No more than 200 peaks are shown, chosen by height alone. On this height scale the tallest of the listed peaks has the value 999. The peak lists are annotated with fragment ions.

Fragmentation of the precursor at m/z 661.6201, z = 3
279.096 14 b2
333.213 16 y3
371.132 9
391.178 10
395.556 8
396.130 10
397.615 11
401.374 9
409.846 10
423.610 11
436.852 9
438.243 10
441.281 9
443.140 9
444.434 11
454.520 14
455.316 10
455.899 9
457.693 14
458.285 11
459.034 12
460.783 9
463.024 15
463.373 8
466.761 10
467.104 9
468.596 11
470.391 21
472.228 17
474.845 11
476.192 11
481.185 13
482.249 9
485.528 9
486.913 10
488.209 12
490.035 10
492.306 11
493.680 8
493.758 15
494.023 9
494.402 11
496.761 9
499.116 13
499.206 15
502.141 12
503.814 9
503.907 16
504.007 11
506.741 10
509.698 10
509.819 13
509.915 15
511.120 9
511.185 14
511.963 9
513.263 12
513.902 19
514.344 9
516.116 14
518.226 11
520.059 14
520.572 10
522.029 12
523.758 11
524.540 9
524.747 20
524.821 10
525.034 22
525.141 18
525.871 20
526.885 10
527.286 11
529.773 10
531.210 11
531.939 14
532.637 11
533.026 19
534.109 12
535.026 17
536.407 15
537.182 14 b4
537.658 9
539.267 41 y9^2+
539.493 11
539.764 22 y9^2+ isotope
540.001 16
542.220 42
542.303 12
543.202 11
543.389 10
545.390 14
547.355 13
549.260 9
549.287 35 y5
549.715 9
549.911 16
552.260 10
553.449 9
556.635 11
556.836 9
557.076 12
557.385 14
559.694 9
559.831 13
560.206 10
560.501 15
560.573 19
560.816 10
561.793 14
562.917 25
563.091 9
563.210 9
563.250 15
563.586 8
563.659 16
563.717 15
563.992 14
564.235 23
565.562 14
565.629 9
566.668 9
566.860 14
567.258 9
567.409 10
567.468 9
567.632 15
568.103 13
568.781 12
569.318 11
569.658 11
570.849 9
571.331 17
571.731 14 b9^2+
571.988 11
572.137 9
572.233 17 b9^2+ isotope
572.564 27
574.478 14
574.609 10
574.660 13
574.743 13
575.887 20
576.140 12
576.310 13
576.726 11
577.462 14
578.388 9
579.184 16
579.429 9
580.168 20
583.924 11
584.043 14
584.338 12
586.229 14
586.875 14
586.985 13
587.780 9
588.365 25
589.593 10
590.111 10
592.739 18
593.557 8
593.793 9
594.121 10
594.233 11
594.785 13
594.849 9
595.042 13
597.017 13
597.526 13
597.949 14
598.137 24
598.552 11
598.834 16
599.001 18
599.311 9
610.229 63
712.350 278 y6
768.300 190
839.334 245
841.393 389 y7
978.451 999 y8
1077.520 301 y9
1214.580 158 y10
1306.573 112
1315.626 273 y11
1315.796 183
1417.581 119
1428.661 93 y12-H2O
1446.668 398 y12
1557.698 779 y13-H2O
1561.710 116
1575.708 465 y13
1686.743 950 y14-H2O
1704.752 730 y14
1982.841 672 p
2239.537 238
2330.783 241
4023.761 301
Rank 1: DYEEMTHVHEYSESVK
Conf.: 99%
PTMs: none
Elemental formula: C85H123N21O32S
Precursor error: +1.1 ppm
Bond coverage: 11 of 15
Protein match: YmaF family (CD630_36200, Q181M3)
Position in protein: 16-31
Organism: Clostridioides difficile
Measured neutral mass: 1981.838 Da
Cleavage: one end was not made by the enzyme
Order not shown by the fragments: D1-Y2, S12-E13, S14-K16

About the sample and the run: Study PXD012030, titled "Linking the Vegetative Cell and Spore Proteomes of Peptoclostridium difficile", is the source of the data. Sampled organism(s): Clostridioides difficile 630. Sample conditions: strain: 630; method: 15N metabolic labelling; ZIC-HILIC fractionation; nanoLC FT-ICR MS/MS. Peptides were produced with trypsin as the protease.